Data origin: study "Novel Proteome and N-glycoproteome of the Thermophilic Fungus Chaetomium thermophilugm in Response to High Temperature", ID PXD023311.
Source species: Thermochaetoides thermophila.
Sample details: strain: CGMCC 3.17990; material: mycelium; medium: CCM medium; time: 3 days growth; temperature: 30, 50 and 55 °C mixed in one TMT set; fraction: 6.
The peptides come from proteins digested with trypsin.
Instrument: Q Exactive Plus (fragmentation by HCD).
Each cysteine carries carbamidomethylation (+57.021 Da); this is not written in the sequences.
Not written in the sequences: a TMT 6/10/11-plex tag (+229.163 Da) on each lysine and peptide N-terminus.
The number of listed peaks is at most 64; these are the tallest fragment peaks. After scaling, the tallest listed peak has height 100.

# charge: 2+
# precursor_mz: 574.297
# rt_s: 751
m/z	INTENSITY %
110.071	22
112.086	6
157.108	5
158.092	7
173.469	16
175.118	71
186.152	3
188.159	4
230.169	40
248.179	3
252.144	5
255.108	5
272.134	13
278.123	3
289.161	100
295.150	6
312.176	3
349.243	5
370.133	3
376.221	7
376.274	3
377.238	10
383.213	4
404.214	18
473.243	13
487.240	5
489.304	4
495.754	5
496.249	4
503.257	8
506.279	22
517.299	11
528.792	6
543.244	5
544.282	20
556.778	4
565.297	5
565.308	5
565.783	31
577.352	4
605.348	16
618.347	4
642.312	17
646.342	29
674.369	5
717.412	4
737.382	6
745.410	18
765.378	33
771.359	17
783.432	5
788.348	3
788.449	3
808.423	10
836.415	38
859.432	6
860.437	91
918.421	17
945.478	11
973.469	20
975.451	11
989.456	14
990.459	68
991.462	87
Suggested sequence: FEVCAHR
Estimated confidence: confident, 99%
Mods: only the fixed ones
Formula: C47[13C]4H79N14[15N]O13S
Calculated mass: 1146.5807 Da
Intensity explained: 39%
Cleavages seen: 6 of 6
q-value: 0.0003
Protein: Alpha-mannosidase (CTHT_0067100, G0SGP6)
Location: 880-886
Organism: Chaetomium thermophilum
Neutral mass: 1146.579 Da
Assignments: 110.071 (imm(H)), 112.086 (imm(R-NH3)), 157.108 (y1-H2O), 158.092 (y1-NH3), 175.118 (y1), 230.169 (cleaved tag), 295.150 (y2-NH3), 312.176 (y2), 349.243 (a1), 377.238 (b1), 383.213 (y3), 487.240 (b6++), 506.279 (b2), 543.244 (y4), 565.783 (prec-NH3++), 577.352 (a3), 605.348 (b3), 642.312 (y5), 737.382 (a4), 765.378 (b4), 771.359 (y6), 808.423 (a5), 836.415 (b5), 945.478 (a6), 973.469 (b6)